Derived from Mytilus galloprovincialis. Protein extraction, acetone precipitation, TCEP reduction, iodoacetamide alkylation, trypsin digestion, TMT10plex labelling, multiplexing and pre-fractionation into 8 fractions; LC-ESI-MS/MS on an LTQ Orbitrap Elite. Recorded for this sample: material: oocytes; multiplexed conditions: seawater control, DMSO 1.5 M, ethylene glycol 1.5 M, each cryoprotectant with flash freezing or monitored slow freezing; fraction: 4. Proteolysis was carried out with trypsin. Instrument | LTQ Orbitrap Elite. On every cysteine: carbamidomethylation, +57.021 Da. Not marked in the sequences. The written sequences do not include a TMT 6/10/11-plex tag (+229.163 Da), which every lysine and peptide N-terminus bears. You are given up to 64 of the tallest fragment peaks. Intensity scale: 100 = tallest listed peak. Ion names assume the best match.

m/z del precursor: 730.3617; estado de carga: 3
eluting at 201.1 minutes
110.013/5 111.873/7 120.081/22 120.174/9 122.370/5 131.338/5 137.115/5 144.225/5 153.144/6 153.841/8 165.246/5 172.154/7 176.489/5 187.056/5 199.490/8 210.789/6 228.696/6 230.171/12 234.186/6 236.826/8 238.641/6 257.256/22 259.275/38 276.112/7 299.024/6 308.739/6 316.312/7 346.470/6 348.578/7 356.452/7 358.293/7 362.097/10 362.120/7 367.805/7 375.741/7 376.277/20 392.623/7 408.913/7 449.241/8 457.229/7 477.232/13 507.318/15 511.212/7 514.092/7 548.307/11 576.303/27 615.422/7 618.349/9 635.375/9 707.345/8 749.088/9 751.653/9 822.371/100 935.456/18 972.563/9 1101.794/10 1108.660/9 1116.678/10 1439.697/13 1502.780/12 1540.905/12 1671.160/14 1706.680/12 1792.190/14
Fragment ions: imm F = 120.081, tag ion = 230.171, y1 = 376.277, a2 = 449.241, internal DILD = 457.229, b2 = 477.232, y2 = 507.318, a3 = 548.307, b3 = 576.303, y3-NH3 = 618.349, y3 = 635.375, b4 = 707.345, b5 = 822.371, b6 = 935.456
Assignment: SCVMDILDDFEQMK
Estimated probability: 0.99
Other contenders: none
Modified residues: only the fixed ones; Formula: C88[13C]8H155N19[15N]2O30S3; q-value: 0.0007